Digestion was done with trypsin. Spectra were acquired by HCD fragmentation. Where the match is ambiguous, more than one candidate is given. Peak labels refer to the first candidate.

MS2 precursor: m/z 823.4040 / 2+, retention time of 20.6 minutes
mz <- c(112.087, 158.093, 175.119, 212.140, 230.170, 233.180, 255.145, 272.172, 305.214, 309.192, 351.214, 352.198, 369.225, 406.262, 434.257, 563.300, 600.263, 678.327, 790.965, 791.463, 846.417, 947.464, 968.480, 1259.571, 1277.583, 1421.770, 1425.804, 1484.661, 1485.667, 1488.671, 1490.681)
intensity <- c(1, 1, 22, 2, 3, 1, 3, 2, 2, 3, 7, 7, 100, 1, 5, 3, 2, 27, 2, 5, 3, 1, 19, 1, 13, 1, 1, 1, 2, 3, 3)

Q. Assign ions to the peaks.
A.
m/z 175.119: y1 +R
m/z 272.172: y2 +P
m/z 369.225: y3 +P
m/z 968.480: y10
m/z 434.257: b1 +(+304.21)-E
m/z 563.300: b2 +E
m/z 678.327: b3 +D
m/z 846.417: b5 +PA
m/z 947.464: b6 +T
m/z 1277.583: b10
m/z 158.093: y1-17
m/z 255.145: y2-17
m/z 351.214: y3-18
m/z 352.198: y3-17
m/z 1259.571: b10-18
m/z 406.262: a1
m/z 112.087: immonium R-17
m/z 305.214: cleaved tag

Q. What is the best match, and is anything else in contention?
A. {"(+304.21)-EEDPATGTGDPPR": "near certain, 99%"}

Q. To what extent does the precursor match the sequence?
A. The calculated value is m/z 823.4031, and the resulting error is +1.1 ppm.

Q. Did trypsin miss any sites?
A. No missed sites.